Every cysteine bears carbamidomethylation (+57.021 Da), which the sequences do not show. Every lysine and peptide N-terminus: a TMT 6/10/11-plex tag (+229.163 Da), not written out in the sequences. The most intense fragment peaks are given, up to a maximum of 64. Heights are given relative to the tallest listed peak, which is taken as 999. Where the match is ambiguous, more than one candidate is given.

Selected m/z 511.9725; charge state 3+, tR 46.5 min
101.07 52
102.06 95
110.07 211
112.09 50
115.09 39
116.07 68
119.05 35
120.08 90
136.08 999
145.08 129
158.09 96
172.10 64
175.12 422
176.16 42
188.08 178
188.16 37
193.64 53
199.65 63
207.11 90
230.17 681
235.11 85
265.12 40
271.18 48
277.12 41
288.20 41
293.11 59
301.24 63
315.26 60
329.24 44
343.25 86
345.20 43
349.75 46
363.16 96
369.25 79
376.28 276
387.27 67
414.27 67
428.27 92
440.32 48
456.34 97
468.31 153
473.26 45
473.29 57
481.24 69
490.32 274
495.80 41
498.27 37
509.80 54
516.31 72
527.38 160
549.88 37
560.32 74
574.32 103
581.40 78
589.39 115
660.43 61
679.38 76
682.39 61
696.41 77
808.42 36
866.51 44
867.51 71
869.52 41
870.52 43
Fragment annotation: 175.12: y1 +R; 288.20: y2 +L; 387.27: y3 +V; 516.31: y4 +E; 679.38: y5 +Y; 808.42: y6 +E; 193.64: b1 2+ +R; 428.27: b5 2+; 509.80: b6 2+ +Y; 574.32: b7 2+ +E; 158.09: y1-NH3; 271.18: y2-NH3; 468.31: b2-NH3; 581.40: b3-NH3; 101.07: Q immonium; 102.06: E immonium; 112.09: R-NH3 immonium; 136.08: Y immonium; 230.17: whole tag
Shortlist:
1) RVLQEYEVLR, probability 99%
Mods: only the fixed ones | Monoisotopic mass: 1532.8878 Da | Intensity explained: 48% | Backbone bonds with an ion: 7 of 9 | Source protein: Striated muscle-specific serine/threonine-protein kinase (Speg, Q62407) | Species: Mus musculus | Residues the ladder does not order: V2-Q4

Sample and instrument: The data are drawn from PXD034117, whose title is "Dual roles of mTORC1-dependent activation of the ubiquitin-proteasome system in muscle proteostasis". Species: Mus musculus. Experimental condition: material: skeletal muscle. Protease for the digest: trypsin. The instrument was Q Exactive HF.